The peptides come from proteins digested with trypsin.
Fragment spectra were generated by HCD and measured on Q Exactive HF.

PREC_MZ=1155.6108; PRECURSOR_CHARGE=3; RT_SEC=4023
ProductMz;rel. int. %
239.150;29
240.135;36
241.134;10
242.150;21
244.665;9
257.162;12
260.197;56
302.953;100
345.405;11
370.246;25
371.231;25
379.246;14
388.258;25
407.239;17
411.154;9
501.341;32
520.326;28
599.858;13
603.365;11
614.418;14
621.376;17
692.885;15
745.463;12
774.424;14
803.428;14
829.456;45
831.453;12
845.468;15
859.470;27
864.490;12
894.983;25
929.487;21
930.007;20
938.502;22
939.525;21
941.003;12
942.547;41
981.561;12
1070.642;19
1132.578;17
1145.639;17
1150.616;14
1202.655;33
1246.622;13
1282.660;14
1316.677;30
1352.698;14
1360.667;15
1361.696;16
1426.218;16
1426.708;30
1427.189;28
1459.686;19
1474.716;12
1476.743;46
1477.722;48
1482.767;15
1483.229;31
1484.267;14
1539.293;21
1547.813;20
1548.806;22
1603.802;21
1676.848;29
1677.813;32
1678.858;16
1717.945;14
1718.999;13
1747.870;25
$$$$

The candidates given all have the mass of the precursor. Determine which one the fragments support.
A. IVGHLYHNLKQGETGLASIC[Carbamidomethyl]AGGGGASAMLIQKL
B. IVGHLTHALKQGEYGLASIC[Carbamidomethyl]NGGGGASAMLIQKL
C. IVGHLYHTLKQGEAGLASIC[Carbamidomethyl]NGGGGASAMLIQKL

Option B: IVGHLTHALKQGEYGLASIC[Carbamidomethyl]NGGGGASAMLIQKL. The b and y ion matches total 13 for A, 29 for B and 23 for C.

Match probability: 0.99
Assigned peaks:
internal IQ: 242.150
internal KQ: 257.162
y2: 260.197
y3-H2O: 370.246
y3-NH3: 371.231
a4: 379.246
y3: 388.258
b4: 407.239
y4: 501.341
b5: 520.326
b11++: 599.858
b6-H2O: 603.365
y5: 614.418
b6: 621.376
b13++: 692.885
y6: 745.463
b14++: 774.424
b8: 829.456
b16++: 859.470
b17++: 894.983
b18-H2O++: 929.487
b18-NH3++: 930.007
b18++: 938.502
b9: 942.547
b10: 1070.642
y12: 1145.639
y13: 1202.655
y14: 1316.677
b28++: 1360.667
b29++: 1426.218
y15-NH3: 1459.686
y15: 1476.743
b30++: 1482.767
b31++: 1539.293
b14: 1547.813
b14 M+1: 1548.806
y17: 1676.848
b16: 1717.945
y18: 1747.870